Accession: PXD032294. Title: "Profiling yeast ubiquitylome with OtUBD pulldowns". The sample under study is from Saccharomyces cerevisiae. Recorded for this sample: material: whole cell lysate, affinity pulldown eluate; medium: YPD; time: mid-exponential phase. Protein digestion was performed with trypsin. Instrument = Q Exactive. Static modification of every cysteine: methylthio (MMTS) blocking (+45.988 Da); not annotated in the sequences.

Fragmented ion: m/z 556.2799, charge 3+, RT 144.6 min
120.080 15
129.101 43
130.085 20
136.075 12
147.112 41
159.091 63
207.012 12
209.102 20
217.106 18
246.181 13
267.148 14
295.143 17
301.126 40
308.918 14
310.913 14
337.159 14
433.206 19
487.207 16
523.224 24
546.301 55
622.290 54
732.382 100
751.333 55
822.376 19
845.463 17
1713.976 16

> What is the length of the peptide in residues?
The peptide has 14 residues.

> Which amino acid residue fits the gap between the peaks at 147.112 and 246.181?
The spacing comes out at 99.069. That corresponds to valine (V), residue mass 99.068.

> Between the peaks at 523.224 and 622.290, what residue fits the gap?
The difference is 99.066, which corresponds to valine (V), residue mass 99.068.

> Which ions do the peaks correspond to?
732.38: y5; 159.09: immonium W; 751.33: b7; 546.30: y4; 622.29: b6; 129.10: y1-H2O; 147.11: y1; 301.13: int. WN; 523.22: b5; 209.10: b2; 130.09: y1-NH3; 822.38: b8; 845.46: y6; 487.21: int. WNW; 337.16: b3; 246.18: y2

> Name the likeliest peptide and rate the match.
AHQEGVEALWNWVK [90%]

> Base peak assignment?
The peak at m/z 732.382 belongs to y5, i.e. the last 5 residues (WNWVK), charge 1+.

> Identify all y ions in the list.
y1, y2, y4, y5 and y6.

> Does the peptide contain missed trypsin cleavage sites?
Count: 0.